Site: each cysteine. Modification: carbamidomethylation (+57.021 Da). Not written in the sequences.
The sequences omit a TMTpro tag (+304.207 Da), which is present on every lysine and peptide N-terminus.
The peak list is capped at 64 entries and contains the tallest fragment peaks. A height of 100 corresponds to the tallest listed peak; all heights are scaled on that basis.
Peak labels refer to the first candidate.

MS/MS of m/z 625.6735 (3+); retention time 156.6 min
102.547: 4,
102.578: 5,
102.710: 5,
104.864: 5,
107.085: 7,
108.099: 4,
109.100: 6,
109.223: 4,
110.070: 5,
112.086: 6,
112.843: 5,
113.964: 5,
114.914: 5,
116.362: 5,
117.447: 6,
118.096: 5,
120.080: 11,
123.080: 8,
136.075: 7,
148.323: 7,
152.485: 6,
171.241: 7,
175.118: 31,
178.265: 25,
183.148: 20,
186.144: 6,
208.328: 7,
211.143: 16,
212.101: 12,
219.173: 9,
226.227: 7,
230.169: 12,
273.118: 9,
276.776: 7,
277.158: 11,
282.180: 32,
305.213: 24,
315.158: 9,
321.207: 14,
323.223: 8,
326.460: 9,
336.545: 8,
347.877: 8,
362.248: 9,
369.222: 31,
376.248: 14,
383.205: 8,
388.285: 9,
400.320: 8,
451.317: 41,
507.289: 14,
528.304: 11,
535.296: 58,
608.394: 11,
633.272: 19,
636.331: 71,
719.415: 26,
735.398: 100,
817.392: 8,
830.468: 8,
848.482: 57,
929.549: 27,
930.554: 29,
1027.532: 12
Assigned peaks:
- y1+ +R, 175.118
- y3+ +PP, 369.222
- y5+ +PS[Phospho], 633.272
- y7+ +AL, 817.392
- y9+ +PL, 1027.532
- b1+ +A, 376.248
- b2+ +M, 507.289
- b3+ +E, 636.331
- b4+ +V, 735.398
- b5+ +L, 848.482
- y5-H3PO4+, 535.296
- y7-H3PO4+, 719.415
- y9-H3PO4+, 929.549
- b5-H2O+, 830.468
- int. LP-CO, 183.148
- int. LP, 211.143
- int. PLA, 282.180
- immonium R-NH3, 112.086
- tag ion, 305.213
- y9-H3PO4+ isotope, 930.554
Peptide: AMEVLPLALPS[Phospho]PPR
Reliability: 0.98
PTMs: phosphorylation on S11; Elemental formula: C76[13C]7H141N18[15N]2O24PS; Explained intensity: 61%; Backbone bonds with an ion: 9 of 13; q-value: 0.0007; Measured neutral mass: 1873.999 Da

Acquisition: Conditions of this sample: fraction: 6. Proteins were subjected to digestion with trypsin. Dissociation method: HCD.